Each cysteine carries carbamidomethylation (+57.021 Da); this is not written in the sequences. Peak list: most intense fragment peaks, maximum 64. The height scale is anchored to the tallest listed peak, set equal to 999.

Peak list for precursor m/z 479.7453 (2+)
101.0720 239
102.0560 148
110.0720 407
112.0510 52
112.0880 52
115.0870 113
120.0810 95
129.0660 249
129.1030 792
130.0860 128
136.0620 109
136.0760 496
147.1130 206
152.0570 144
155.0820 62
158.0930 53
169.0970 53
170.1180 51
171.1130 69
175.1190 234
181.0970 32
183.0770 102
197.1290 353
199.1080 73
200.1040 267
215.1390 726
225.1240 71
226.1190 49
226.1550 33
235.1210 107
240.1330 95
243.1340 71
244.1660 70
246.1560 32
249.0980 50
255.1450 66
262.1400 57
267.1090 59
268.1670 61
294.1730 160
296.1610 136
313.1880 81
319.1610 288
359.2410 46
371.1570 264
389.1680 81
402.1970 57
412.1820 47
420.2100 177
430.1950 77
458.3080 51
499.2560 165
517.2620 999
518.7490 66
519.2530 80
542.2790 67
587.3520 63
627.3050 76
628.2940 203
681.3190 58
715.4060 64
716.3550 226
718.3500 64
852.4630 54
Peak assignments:
ion	m/z
y5+	517.2620
y1-H2O+	129.1030
a2+	215.1390
y3+	319.1610
internal-PTGD	371.1570
immonium Q	101.0720
y7+	716.3550
y1+	147.1130
y6-NH3+	628.2940
y4+	420.2100
y5-H2O+	499.2560
a1+	102.0560
b3-H2O+	296.1610
y1-NH3+	130.0860
internal-IAQ	313.1880
y6-H2O+	627.3050
b2+	243.1340
b2-H2O+	225.1240
y4-H2O+	402.1970
y2+	262.1400
What it could be: {"EIAQPTGDK": "very high"}
Mods: none | Theoretical neutral mass: 957.4767 Da | Error: -0.7 ppm | Bonds covered: 6 of 8 | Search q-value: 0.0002 | Protein's organism: Neurospora crassa | Observed mass: 957.476 Da | Order not fixed by the main ion series: E1-I2, A3-Q4

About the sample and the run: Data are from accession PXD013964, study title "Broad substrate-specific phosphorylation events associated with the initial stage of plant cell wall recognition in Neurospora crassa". The sample material stems from Neurospora crassa. Proteins were digested with trypsin. Spectrometer: Q Exactive.